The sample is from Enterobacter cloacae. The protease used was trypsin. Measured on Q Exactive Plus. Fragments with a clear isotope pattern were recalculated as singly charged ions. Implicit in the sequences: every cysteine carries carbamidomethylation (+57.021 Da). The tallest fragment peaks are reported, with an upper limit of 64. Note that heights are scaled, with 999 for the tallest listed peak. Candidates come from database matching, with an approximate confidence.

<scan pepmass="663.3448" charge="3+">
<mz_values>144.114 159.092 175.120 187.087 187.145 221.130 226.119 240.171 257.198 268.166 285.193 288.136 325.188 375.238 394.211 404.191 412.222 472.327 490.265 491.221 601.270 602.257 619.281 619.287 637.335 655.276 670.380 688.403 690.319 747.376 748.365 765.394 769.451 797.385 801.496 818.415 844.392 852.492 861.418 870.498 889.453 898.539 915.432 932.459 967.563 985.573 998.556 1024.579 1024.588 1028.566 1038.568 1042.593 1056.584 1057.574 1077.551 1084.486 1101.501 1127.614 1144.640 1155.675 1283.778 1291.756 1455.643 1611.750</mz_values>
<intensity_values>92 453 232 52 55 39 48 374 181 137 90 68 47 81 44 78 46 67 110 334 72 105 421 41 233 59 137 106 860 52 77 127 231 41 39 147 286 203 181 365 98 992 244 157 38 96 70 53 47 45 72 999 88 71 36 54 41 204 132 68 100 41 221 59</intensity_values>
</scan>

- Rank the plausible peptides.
  KLIDEAVTWAK[Carbamyl]AQSNDR
Confidence: fairly confident, 90%

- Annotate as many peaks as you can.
  690.319 (y6+); 159.092 (imm. W); 619.281 (y5+); 870.498 (b8+); 491.221 (y4+); 844.392 (y7-NH3+); 915.432 (y8-NH3+); 175.120 (y1+); 769.451 (b7+); 1127.614 (b10+); 852.492 (b8-H2O+); 861.418 (y7+); 932.459 (y8+); 670.380 (b6+); 602.257 (y5-NH3+); 1056.584 (b9+); 404.191 (y3+); 601.270 (y5-H2O+); 1038.568 (b9-H2O+); 288.136 (TW internal)

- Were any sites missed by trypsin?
  1, on the C-terminal side of K1.

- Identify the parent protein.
  Transaldolase (tal_2, A0ABD0BTV0), residues 50 to 66 (shared; other genes: 1).